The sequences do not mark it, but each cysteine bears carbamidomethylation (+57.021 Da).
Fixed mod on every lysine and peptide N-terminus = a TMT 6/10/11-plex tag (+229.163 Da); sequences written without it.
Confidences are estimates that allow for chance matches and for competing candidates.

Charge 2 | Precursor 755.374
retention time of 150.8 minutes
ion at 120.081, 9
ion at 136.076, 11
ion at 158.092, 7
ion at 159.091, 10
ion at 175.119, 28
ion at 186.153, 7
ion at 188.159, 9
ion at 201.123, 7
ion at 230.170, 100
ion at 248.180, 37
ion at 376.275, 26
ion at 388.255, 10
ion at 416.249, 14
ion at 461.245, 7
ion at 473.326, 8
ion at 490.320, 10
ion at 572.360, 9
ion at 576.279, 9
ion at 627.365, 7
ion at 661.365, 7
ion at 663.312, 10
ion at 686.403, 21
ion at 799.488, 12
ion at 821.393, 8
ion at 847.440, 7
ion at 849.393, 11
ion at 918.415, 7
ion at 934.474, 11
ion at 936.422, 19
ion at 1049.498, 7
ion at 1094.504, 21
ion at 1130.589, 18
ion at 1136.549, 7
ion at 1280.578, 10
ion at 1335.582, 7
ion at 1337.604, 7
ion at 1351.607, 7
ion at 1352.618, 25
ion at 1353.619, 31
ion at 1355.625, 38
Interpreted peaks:
- 158.092: y(1)-NH3
- 159.091: imm W
- 175.119: y(1)
- 230.170: intact tag
- 388.255: a(1)
- 416.249: b(1)
- 461.245: y(4)
- 576.279: b(2)
- 661.365: y(6)
- 663.312: b(3)
- 821.393: a(4)
- 847.440: y(7)
- 849.393: b(4)
- 918.415: b(5)-H2O
- 934.474: y(8)
- 936.422: b(5)
- 1049.498: b(6)
- 1094.504: y(9)
- 1136.549: b(7)
Candidate peptides:
1. WCSWSLSQAR, 99%
Modifications: only the fixed ones; Formula: C64[13C]4H101N18[15N]O18S; Theoretical neutral mass: 1508.7397 Da; Explained intensity: 49%; Cleavages seen: 8 of 9; From protein: Amino acid transporter heavy chain SLC3A2 (SLC3A2, P08195); Precursor neutral mass: 1508.733 Da

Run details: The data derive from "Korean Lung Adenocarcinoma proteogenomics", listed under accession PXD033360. Derived from Homo sapiens. Experimental condition: material: lung tissue; clinical group: never-smoker lung adenocarcinoma without EGFR or ALK alteration; extract: tryptic peptides, high-pH reversed-phase fraction, global proteome; fraction: 19. The proteins had been digested by trypsin. Instrument = Q Exactive; fragmentation = HCD.